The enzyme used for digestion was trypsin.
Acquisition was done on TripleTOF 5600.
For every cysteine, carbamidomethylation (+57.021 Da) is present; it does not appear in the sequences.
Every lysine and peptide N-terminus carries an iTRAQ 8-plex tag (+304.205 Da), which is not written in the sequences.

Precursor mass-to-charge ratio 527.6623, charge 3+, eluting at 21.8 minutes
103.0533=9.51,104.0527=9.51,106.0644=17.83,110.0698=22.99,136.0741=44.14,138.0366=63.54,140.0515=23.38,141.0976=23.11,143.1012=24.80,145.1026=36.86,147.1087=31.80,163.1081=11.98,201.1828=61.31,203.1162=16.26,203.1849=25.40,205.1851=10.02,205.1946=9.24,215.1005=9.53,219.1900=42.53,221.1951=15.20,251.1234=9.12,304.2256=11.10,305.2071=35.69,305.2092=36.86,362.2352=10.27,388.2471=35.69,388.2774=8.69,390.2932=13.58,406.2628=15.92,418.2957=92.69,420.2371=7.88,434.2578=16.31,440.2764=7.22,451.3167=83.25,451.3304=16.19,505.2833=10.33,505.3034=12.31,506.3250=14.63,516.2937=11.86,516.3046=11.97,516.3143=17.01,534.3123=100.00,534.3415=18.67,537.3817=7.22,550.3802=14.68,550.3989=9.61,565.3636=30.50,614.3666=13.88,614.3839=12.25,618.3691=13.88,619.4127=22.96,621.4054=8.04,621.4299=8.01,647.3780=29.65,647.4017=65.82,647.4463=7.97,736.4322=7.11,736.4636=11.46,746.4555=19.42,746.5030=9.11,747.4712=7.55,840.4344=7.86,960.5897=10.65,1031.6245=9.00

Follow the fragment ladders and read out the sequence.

Precursor (3+) at m/z 527.6623: neutral mass 1579.965 Da.

y ions: C-terminus first, starting mass water plus a proton (19.018):
y1 451.3167: +432.2989 = K(+304.21)
y2 550.3802: +99.0635 = V
y3 621.4299: +71.0497 = A
y4 736.4636: +115.0337 = D
Delta mass, final y ion to intact peptide (MH+): 844.51 = residues not identified by this step

b series, N-terminal end first, starting from the mass of a proton (1.007):
b1 406.2628: +405.2555 = T with the terminal +304.21
b2 534.3123: +128.0495 = Q
b3 647.4017: +113.0894 = L/I

Across the two ladders, b 647.4017 to the complement of y 736.4636: 198.11 = a gap (could be P + T, in either order)

Sequence with mass gaps: TQL{198.11}DAVK. Any L could be I.

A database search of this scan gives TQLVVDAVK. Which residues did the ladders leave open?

- VV: calculated 198.137, observed 198.11
Peptide mass: 1579.976 Da (calculated).

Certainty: 0.99
Labelled peaks: 534.3123 (b2), 451.3167 (y1), 647.4017 (b3), 619.4127 (a3), 406.2628 (b1), 550.3802 (y2), 506.3250 (a2), 516.3046 (b2-H2O), 736.4636 (y4), 621.4299 (y3)